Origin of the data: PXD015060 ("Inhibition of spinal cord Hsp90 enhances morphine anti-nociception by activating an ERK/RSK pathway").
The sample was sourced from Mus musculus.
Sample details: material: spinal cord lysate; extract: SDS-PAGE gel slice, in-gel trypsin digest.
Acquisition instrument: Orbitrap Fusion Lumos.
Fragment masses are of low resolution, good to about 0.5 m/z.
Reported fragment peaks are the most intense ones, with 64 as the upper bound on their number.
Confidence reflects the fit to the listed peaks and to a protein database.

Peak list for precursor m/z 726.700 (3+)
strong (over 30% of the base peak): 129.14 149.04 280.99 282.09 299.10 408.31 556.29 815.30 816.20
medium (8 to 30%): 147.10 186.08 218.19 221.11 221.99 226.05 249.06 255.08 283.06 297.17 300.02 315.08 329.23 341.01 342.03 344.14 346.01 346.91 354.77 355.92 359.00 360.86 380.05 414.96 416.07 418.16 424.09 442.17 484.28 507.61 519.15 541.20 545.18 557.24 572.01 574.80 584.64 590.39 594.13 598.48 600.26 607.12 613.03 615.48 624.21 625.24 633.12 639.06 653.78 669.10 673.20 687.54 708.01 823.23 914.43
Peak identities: {"y8": 815.30, "y1-H2O": 129.14, "b7-H3PO4²⁺": 299.10, "y8²⁺": 408.31, "y8 isotope": 816.20, "b2": 186.08, "y2": 218.19, "y1": 147.10, "y6": 590.39, "y9": 914.43, "b4": 344.14, "y4": 418.16, "b8": 823.23, "y3-H2O": 329.23, "y5": 519.15, "b3-H2O": 255.08}
Putative IDs:
* GKSASS(+79.97)PKPDTKVPQATAEAK (about even, 45%)
* GKSASSPKPDT(+79.97)KVPQATAEAK (less likely, 25%)
* GKSAS(+79.97)SPKPDTKVPQATAEAK (less likely, 15%)
* GKS(+79.97)ASSPKPDTKVPQATAEAK (less likely, 10%)
Too few site-determining ions to place the modification firmly.
Species: Mus musculus
Observed mass: 2177.078 Da